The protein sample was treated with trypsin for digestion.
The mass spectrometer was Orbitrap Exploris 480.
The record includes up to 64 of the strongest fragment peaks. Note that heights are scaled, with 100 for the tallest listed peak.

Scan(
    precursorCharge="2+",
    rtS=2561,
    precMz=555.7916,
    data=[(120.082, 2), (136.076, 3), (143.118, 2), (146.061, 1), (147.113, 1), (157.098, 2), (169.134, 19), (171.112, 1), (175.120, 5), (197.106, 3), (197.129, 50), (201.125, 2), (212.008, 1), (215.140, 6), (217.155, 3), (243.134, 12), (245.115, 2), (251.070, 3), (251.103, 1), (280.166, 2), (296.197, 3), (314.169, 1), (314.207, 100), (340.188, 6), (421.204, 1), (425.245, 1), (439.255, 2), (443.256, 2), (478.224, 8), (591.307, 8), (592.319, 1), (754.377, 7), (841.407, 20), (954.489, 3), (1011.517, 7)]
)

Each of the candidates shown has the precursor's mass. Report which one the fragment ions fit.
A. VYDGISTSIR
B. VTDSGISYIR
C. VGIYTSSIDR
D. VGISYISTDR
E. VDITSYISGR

It's D: VGISYISTDR.

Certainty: confident
Marked peaks: 136.076 = Imm-Y, 157.098 = b2, 175.120 = y1, 421.204 = y7²⁺, 478.224 = y4, 591.307 = y5, 754.377 = y6, 841.407 = y7, 954.489 = y8, 1011.517 = y9